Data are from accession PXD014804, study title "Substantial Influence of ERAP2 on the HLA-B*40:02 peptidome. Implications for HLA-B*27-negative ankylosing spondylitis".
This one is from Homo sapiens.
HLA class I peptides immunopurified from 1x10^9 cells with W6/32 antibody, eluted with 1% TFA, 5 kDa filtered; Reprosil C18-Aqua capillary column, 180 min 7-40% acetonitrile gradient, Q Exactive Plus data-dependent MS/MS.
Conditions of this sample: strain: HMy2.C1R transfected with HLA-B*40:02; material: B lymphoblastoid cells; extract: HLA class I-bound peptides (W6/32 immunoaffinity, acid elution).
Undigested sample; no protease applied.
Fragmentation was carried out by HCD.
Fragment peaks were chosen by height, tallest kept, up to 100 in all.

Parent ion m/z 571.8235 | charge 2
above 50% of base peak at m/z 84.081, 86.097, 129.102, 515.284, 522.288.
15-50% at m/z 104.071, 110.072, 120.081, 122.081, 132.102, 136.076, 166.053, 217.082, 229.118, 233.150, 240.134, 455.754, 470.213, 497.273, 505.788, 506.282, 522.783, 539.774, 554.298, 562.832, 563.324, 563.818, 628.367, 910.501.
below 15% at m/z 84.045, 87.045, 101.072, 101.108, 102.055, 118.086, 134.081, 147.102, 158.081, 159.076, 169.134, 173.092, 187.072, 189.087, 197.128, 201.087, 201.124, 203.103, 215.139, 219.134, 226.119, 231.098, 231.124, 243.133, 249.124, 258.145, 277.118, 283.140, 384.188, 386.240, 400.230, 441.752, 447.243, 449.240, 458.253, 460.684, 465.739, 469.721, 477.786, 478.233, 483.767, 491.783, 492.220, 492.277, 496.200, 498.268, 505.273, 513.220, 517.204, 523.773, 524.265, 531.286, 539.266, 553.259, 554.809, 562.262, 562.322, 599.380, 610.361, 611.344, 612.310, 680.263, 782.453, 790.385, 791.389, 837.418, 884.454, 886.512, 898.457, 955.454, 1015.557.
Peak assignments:
- 132.102: y_1 +L
- 233.150: y_2 +T
- 258.145: b_2 +KE
- 386.240: b_3 +K
- 515.284: b_4 +E
- 628.367: b_5 +L
- 910.501: b_8 +PGQ
- 455.754: b_8 2+
- 506.282: b_9 2+ +T
- 215.139: y_2-H2O
- 240.134: b_2-H2O
- 497.273: b_4-H2O
- 610.361: b_5-H2O
- 611.344: b_5-NH3
- 447.243: b_8-NH3 2+
- 101.108: a_1
- 283.140: int PGQ
- 384.188: int PGQT
- 84.045: imm(E-H2O)
- 84.081: imm(K-NH3)
- 86.097: imm(L/I)
- 101.072: imm(Q)
- 102.055: imm(E)
Top hit: KEKELPGQTL
Probability correct: 99%
Calculated monoisotopic mass: 1141.6343 Da | Matched intensity: 34% | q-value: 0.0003 | Protein match: Protein scribble homolog (SCRIB, Q14160) | Organism: Homo sapiens | Neutral mass: 1141.632 Da